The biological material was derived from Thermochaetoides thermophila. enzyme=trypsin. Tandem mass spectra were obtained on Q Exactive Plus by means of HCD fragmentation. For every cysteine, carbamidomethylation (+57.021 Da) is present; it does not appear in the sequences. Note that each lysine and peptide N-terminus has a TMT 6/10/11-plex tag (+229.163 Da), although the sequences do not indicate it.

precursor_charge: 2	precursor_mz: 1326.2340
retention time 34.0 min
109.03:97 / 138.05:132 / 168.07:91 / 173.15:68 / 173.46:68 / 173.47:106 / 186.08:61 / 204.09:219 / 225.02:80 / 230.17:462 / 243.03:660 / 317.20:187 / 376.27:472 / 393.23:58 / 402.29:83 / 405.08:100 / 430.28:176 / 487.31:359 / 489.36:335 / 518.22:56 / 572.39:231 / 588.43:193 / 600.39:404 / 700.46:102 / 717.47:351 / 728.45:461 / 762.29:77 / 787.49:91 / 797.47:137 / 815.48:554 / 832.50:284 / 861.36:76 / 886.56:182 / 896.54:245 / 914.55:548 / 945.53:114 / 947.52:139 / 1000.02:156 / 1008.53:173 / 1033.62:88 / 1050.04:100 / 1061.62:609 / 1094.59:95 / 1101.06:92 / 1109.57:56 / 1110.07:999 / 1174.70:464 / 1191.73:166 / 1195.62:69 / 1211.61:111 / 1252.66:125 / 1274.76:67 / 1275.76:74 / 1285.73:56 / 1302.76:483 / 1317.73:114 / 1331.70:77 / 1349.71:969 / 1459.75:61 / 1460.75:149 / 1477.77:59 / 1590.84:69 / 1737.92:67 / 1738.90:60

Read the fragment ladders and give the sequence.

The 2+ precursor at m/z 1326.2340 corresponds to a neutral mass of 2650.453 Da.

Starting from water plus a proton (19.018), the y series reads from the C-terminus:
y1 376.27: +357.25 = K(+229.16)
y2 489.36: +113.09 = L/I
y3 588.43: +99.07 = V
y4 717.47: +129.04 = E
y5 832.50: +115.03 = D
y6 947.52: +115.02 = D
y7 1094.59: +147.07 = F
y9 1252.66: +158.07 = a gap that could be A + S, or G + T
y10 1349.71: +97.05 = P
y11 1477.77: +128.06 = Q
y12 1590.84: +113.07 = L/I
y13 1737.92: +147.08 = F
Gap between the last y ion and the whole peptide (MH+): 913.54 = an unresolved gap

From a start of one proton (1.007), the b ions read from the N-terminal end:
b1 317.20: +316.19 = S with the terminal +229.16
b2 430.28: +113.08 = L/I
b3 487.31: +57.03 = G
b4 600.39: +113.08 = L/I
b5 728.45: +128.06 = Q
b6 815.48: +87.03 = S
b7 914.55: +99.07 = V
b8 1061.62: +147.07 = F
b9 1174.70: +113.08 = L/I
b10 1302.76: +128.06 = Q

From these steps alone: SLGLQSVFLQP(158.07 Da)FDDEVLK. Leu and Ile weigh the same, so both are written L.

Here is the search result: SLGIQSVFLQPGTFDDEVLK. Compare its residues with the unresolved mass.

Gap 158.07 -> GT (158.069)
Peptide mass: 2650.462 Da (calculated).

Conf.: 0.99
What each peak is: y1 376.27, y2 489.36, y3 588.43, y4 717.47, y5 832.50, y6 947.52, y7 1094.59, y9 1252.66, y10 1349.71, y11 1477.77, y12 1590.84, y13 1737.92, b1 317.20, b2 430.28, b3 487.31, b4 600.39, b5 728.45, b6 815.48, b7 914.55, b8 1061.62, b9 1174.70, b10 1302.76, y10-H2O 1331.70, y11-H2O 1459.75, y11-NH3 1460.75, b6-H2O 797.47, b7-H2O 896.54, b10-NH3 1285.73, a2 402.29, a4 572.39, a5 700.46, a6 787.49, a7 886.56, a8 1033.62, a10 1274.76, precursor-NH3++ 1317.73, int PGTFD 518.22, cleaved tag 230.17, a10 isotope 1275.76